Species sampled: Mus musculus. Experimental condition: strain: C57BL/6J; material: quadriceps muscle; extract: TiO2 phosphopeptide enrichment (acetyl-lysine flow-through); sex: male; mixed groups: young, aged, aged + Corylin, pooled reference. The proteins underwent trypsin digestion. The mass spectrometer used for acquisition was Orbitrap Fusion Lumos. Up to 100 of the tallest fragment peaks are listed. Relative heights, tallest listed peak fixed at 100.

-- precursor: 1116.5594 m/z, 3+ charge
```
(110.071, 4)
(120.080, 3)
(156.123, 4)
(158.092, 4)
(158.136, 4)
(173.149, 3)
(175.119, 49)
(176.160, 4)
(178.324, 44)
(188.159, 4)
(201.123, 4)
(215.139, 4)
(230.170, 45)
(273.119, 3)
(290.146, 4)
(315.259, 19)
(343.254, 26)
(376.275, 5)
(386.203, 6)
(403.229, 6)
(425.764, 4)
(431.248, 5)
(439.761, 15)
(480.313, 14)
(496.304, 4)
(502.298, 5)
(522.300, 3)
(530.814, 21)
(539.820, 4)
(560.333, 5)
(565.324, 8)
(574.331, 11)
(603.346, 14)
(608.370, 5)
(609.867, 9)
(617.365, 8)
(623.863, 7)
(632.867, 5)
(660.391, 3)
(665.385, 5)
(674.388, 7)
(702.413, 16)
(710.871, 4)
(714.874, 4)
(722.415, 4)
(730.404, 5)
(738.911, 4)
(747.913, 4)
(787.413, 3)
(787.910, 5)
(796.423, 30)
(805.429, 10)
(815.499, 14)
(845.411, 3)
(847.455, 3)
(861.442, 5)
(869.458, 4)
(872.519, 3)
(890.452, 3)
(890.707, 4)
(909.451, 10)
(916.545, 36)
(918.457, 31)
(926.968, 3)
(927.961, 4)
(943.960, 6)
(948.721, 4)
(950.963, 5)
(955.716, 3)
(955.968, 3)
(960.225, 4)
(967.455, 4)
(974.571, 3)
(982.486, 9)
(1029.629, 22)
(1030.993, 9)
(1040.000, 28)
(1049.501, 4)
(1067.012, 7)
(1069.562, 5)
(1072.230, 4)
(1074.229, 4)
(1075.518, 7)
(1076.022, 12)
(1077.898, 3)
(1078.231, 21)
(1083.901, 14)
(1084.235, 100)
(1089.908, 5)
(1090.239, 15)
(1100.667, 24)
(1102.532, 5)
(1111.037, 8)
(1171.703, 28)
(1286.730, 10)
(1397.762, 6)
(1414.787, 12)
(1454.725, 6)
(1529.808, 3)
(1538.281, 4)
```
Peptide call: (+229.16)-IHQNRLS(+79.97)SVTEDEDQDAALTIVTVLDR
Conf.: 65%
Competing matches: (+229.16)-IHQNRLSS(+79.97)VTEDEDQDAALTIVTVLDR 30%
Protein's organism: Mus musculus
Neutral mass: 3346.656 Da
Annotation (first sequence): 110.071 immonium H; 158.092 y1-NH3; 175.119 y1; 201.123 internal VT; 215.139 internal LT; 230.170 tag ion; 273.119 y2-NH3; 290.146 y2; 315.259 a1; 343.254 b1; 386.203 y3-NH3; 403.229 y3; 431.248 b5-NH3^2; 439.761 b5^2; 480.313 b2; 496.304 b6^2; 502.298 y4; 530.814 b7-H3PO4^2; 574.331 b8-H3PO4^2; 603.346 y5; 608.370 b3; 623.863 b9-H3PO4^2; 674.388 b10-H3PO4^2; 702.413 y6; 722.415 b4; 738.911 b11-H3PO4^2; 796.423 b12-H3PO4^2; 815.499 y7; 845.411 b12^2; 916.545 y8; 918.457 b14-H3PO4^2; 974.571 b6-NH3; 982.486 b15-H3PO4^2; 1029.629 y9; 1040.000 b16-H3PO4^2; 1075.518 b17-H3PO4^2; 1076.022 b17-H3PO4^2 isotope; 1083.901 precursor-H3PO4^3; 1100.667 y10; 1111.037 b18-H3PO4^2; 1171.703 y11; 1286.730 y12; 1397.762 y13-NH3; 1414.787 y13; 1529.808 y14; 1538.281 b26-H3PO4^2